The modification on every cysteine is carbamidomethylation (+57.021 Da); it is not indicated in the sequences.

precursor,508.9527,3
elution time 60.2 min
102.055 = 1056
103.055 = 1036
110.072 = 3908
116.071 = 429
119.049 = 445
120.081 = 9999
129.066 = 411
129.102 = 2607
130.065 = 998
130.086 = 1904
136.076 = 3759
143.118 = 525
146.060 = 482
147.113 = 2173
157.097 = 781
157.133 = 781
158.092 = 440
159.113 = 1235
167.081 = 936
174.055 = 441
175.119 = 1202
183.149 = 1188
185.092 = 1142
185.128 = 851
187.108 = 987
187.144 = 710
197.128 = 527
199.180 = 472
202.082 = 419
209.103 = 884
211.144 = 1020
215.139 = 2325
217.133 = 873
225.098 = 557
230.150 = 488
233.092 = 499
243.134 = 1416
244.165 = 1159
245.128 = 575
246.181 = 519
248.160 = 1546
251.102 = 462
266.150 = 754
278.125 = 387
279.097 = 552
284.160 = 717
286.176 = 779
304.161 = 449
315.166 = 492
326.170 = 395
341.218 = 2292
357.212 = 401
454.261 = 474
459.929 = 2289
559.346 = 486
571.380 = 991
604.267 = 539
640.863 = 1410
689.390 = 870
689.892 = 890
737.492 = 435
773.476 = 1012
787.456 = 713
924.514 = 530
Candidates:
1. FPSVVAHSEPLITK, probability 99%
Elemental formula: C71H113N17O20 | Calculated monoisotopic mass: 1523.8348 Da | Error: +1.0 ppm | Matched intensity: 50% | Organism: Brugia malayi | Order not fixed by the main ion series: S3-A6, S8-E9, P10-I12
Peak labels: 147.113 -> y1, 248.160 -> y2, 571.380 -> y5, 787.456 -> y7, 924.514 -> y8, 640.863 -> y12^2+, 689.390 -> y13^2+, 459.929 -> y13^3+, 245.128 -> b2, 129.102 -> y1-18, 130.086 -> y1-17, 230.150 -> y2-18, 116.071 -> y2-17^2+, 217.133 -> a2, 266.150 -> internal PSV-18, 284.160 -> internal PSV, 286.176 -> internal SVV, 357.212 -> internal SVVA, 102.055 -> imm. E, 110.072 -> imm. H, 120.081 -> imm. F, 689.892 -> y13^2+ 13C

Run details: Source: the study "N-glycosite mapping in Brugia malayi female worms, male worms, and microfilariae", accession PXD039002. The sample is from Brugia malayi. Experimental condition: material: microfilariae; time: microfilariae; treatment: PNGase F deglycosylation in 18O water; extract: total tryptic peptides (no enrichment). Protease used: trypsin. Instrument and fragmentation method: Q Exactive, HCD.